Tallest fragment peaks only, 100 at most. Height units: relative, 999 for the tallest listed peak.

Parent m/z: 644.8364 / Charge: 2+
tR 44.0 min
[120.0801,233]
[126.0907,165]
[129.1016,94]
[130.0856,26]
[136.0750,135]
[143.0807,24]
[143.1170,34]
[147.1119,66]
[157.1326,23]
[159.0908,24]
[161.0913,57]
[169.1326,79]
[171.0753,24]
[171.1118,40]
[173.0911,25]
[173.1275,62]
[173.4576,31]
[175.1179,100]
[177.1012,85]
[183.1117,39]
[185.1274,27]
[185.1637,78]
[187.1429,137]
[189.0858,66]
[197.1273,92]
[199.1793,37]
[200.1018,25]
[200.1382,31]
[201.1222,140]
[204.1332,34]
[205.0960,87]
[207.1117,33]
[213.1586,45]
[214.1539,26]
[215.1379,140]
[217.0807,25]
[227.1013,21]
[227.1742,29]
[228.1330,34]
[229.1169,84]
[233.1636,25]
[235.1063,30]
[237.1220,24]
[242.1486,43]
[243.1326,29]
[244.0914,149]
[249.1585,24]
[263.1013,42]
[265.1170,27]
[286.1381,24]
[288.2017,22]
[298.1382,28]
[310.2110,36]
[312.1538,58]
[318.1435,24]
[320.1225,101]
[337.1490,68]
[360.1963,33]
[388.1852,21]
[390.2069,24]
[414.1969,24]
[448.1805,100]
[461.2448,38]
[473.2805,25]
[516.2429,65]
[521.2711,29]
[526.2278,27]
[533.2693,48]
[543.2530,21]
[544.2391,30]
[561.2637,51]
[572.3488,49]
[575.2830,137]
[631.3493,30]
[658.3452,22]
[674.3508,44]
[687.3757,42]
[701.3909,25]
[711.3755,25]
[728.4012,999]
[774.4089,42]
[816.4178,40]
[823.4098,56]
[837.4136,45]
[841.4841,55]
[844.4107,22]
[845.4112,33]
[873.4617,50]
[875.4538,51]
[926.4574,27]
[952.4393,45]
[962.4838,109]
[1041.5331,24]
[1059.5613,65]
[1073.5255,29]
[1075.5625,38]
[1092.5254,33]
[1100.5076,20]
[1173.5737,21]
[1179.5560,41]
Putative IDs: {"GFDQIPGLASQR": "very strong, 99%"}
Mods: none; Share of listed intensity explained: 34%; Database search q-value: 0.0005; Measured neutral mass: 1287.658 Da
Fragment ions:
mz,ion
728.40,y7
120.08,F immonium
320.12,b3
175.12,y1
448.18,b4
205.10,b2
177.10,a2
841.48,y8
561.26,b5
533.27,a5
242.15,int GLA
461.24,y4
544.24,b5-NH3
631.35,y6
711.38,y7-NH3
390.21,y3
543.25,b5-H2O

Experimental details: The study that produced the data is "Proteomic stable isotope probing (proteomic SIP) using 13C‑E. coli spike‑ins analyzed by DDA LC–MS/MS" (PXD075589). Conditions of this sample: organism: mouse gut microbiome with Escherichia coli spike-in; material: feces peptides spiked with E. coli peptides; treatment: 13C-labeled E. coli peptide spike-in; dose: 50 atom% 13C. The protein sample was treated with trypsin for digestion. The measurements used Orbitrap Fusion as the mass spectrometer and HCD for fragmentation.